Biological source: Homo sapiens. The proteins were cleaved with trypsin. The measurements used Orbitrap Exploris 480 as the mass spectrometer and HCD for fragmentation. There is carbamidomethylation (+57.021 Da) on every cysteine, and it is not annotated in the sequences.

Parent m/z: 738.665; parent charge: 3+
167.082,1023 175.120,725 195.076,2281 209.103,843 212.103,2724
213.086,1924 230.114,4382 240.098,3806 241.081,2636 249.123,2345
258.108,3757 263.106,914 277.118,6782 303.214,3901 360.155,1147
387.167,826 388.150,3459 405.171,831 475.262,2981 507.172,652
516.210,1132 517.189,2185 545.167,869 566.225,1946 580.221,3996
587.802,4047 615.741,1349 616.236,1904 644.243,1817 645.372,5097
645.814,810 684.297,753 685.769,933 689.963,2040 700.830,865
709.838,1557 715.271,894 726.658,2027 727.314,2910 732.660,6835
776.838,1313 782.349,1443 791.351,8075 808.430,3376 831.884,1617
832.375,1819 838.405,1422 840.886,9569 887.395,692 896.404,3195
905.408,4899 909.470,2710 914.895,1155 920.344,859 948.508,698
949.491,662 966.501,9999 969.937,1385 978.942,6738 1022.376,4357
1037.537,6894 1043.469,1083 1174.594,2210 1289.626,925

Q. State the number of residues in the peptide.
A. Residue count: 19.

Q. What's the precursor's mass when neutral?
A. 2212.973 Da; that is (m/z − 1.00728) times 3.

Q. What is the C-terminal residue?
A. Lysine, K.

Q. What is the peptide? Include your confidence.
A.
- QEFEVM(diox)EDHAGTYGLGDRK (90%)

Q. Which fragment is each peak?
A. 209.103 int(HA) | 230.114 a2 | 240.098 b2-H2O | 241.081 b2-NH3 | 249.123 int(EF-CO) | 258.108 b2 | 263.106 int(VM(diox)) | 277.118 int(EF) | 303.214 y2 | 387.167 b3-H2O | 388.150 b3-NH3 | 475.262 y4 | 507.172 int(VM(diox)ED) | 516.210 b4-H2O | 517.189 b4-NH3 | 545.167 int(M(diox)EDH) | 580.221 b9-H2O^2 | 587.802 y11^2 | 615.741 b10-H2O^2 | 616.236 b10-NH3^2 | 645.372 y6 | 700.830 y13-H2O^2 | 709.838 y13^2 | 732.660 precursor-H2O^3 | 782.349 y14-H2O^2 | 791.351 y14^2 | 808.430 y7 | 831.884 y15-H2O^2 | 832.375 y15-NH3^2 | 840.886 y15^2 | 896.404 y16-H2O^2 | 905.408 y16^2 | 909.470 y8 | 966.501 y9 | 969.937 y17-H2O^2 | 978.942 y17^2 | 1022.376 b8-H2O | 1037.537 y10 | 1043.469 y18^2 | 1174.594 y11 | 1289.626 y12

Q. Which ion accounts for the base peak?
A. m/z 966.501 represents y9, namely the last 9 residues (GTYGLGDRK), charge 1+.

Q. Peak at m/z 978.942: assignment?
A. The signal at m/z 978.942 corresponds to y17^2, namely the last 17 residues (FEVMEDHAGTYGLGDRK), charge 2+.